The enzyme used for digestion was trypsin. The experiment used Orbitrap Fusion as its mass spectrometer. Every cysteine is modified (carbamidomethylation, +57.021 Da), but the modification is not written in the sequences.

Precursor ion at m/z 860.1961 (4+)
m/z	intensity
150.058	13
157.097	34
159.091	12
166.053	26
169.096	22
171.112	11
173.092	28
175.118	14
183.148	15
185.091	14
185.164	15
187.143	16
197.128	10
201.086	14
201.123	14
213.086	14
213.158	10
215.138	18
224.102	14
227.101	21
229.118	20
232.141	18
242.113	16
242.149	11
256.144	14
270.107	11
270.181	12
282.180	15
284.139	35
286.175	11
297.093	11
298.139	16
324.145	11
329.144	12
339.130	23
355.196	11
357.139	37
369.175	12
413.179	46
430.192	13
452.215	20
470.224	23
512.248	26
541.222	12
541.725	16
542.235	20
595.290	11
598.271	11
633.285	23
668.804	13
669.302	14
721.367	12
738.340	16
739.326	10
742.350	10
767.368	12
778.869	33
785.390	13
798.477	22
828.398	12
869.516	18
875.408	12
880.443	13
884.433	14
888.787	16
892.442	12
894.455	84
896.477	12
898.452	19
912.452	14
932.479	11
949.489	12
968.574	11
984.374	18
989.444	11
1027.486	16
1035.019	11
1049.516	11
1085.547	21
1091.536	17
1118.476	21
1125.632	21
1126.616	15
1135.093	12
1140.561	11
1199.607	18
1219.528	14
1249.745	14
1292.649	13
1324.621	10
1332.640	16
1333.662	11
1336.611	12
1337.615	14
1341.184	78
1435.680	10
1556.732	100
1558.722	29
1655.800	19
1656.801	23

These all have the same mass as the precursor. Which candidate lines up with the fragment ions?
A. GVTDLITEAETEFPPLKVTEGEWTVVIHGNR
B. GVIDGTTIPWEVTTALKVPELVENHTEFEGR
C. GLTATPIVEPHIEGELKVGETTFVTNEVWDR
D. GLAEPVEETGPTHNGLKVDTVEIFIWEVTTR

Option B. Match counts for b and y ions: 2 for A, 20 for B, 2 for C and 3 for D.

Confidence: secure, 99%
Peak assignments: b2 = 157.097; imm(W) = 159.091; y1 = 175.118; y2 = 232.141; b3 = 270.181; int. TAL = 286.175; int. PWE = 413.179; int. PWEV = 512.248; y6 = 738.340; y13++ = 778.869; y14++ = 828.398; y7 = 875.408; y15++ = 892.442; y23+++ = 894.455; y8 = 989.444; y18++ = 1035.019; y19++ = 1085.547; y9 = 1118.476; y20++ = 1135.093; y21++ = 1199.607; y22++ = 1292.649; y23++ = 1341.184; y13 = 1556.732; y14 = 1655.800; y14 iso1 = 1656.801